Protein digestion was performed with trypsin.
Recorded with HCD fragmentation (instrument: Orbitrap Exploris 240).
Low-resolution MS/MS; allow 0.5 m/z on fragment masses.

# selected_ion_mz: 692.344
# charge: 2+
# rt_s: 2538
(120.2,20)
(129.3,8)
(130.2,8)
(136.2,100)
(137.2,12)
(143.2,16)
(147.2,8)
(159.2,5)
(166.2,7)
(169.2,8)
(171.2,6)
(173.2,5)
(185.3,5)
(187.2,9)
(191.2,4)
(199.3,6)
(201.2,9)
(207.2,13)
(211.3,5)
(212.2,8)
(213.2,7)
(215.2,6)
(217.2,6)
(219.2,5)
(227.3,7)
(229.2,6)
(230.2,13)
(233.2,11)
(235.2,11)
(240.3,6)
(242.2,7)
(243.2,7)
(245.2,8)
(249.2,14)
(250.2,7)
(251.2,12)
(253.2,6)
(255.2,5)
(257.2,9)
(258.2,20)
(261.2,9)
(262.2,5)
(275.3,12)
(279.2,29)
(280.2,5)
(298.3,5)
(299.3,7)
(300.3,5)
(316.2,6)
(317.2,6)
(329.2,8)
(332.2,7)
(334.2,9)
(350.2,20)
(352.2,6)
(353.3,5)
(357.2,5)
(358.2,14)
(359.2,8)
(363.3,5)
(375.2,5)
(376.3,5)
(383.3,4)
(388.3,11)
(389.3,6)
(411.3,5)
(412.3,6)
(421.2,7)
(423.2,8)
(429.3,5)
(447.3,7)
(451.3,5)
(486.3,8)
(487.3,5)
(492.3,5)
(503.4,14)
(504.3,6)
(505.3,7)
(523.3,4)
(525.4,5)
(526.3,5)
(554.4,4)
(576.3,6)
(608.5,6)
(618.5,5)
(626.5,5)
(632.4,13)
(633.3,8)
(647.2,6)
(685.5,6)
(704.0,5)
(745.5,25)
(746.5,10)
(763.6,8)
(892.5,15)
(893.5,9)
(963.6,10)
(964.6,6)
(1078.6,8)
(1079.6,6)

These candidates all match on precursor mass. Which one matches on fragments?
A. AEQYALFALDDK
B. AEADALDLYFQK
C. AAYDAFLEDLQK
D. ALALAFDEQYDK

Candidate C, AAYDAFLEDLQK.

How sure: 0.99
Peak assignments: 120.2 is F immonium, 129.3 is y1-H2O, 136.2 is Y immonium, 143.2 is b2, 147.2 is y1, 257.2 is y2-H2O, 258.2 is y2-NH3, 275.3 is y2, 388.3 is y3, 421.2 is b4, 486.3 is y4-NH3, 492.3 is b5, 503.4 is y4, 504.3 is y4 iso1, 632.4 is y5, 745.5 is y6, 746.5 is y6 iso1, 892.5 is y7, 893.5 is y7 iso1, 963.6 is y8, 964.6 is y8 iso1, 1078.6 is y9, 1079.6 is y9 iso1